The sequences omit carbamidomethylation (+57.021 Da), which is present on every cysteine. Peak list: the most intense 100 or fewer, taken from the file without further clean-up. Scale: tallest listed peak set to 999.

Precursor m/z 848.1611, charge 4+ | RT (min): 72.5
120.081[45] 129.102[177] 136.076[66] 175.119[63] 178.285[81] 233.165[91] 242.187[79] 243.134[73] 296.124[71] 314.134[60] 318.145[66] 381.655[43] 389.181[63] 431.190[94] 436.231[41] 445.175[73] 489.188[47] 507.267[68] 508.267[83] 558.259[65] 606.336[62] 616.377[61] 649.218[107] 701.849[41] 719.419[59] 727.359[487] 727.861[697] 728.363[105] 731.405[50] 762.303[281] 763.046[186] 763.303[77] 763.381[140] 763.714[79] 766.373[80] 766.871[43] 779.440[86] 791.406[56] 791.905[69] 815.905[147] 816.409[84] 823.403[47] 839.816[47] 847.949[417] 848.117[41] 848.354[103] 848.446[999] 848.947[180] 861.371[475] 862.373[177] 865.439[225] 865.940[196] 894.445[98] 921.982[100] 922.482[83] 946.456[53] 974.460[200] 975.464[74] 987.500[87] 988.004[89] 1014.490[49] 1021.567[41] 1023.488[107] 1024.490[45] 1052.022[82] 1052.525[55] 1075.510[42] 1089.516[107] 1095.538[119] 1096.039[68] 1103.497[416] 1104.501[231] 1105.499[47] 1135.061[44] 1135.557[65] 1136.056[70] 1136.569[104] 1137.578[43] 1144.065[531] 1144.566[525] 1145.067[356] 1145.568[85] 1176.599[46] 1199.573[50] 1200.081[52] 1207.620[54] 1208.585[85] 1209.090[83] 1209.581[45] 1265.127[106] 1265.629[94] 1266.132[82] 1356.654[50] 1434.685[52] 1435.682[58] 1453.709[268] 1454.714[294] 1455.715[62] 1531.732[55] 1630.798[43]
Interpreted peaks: 175.12: y1 +R; 616.38: y5; 731.41: y6 +D; 1089.52: y9 +DNE; 701.85: y12^2 +NAK; 1531.73: y13 +E; 766.37: y13^2; 1630.80: y14 +V; 815.91: y14^2; 865.44: y15^2 +V; 921.98: y16^2 +I; 987.50: y17^2 +M; 1052.02: y18^2 +E; 1095.54: y19^2 +S; 1144.07: y20^2 +P; 763.05: y20^3; 1265.13: y22^2 +LE; 489.19: b4; 649.22: b5 +C; 762.30: b6 +L; 381.66: b6^2; 861.37: b7 +V; 431.19: b7^2; 974.46: b8 +L; 1103.50: b9 +E; 1135.06: y20-H2O^2; 1199.57: b21-H2O^2; 946.46: a8; 243.13: int(LE); 296.12: int(EPS-H2O); 314.13: int(EPS); 445.18: int(PSEM); 558.26: int(PSEMI); 763.30: b6 iso1; 763.38: y20^3 iso1; 763.71: y20^3 iso2; 766.87: y13^2 iso1; 816.41: y14^2 iso1; 862.37: b7 iso1; 865.94: y15^2 iso1; 922.48: y16^2 iso1; 975.46: b8 iso1; 988.00: y17^2 iso1; 1052.53: y18^2 iso1; 1096.04: y19^2 iso1; 1104.50: b9 iso1; 1105.50: b9 iso2; 1135.56: y20-H2O^2 iso1; 1136.06: y20-H2O^2 iso2; 1144.57: y20^2 iso1; 1145.07: y20^2 iso2; 1145.57: y20^2 iso3; 1200.08: b21-H2O^2 iso1; 1265.63: y22^2 iso1; 1266.13: y22^2 iso2
Peptide call: RGCDCLVLEPSEMIVVENAKDNEDSILQR
Conf.: near certain
Calculated monoisotopic mass: 3388.6061 Da
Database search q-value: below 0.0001
Precursor neutral mass: 3388.615 Da

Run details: The sample was sourced from Homo sapiens. The study asks how the lysosomal protein TMEM55B coordinates cellular responses to oxidative stress. GFP-tagged TMEM55B (wild type or the PPXY-motif mutant P66A) was immunoprecipitated from U2OS cells treated with or without sodium arsenite, and the interactors and ubiquitination sites of TMEM55B were identified by mass spectrometry. Sample details: strain: U2OS; material: cells; genotype: overexpression of TMEM55B-GFP; extract: GFP immunoprecipitation, gel bands. Digest: trypsin. Fragmentation was carried out by HCD, with Orbitrap Fusion Lumos as the instrument.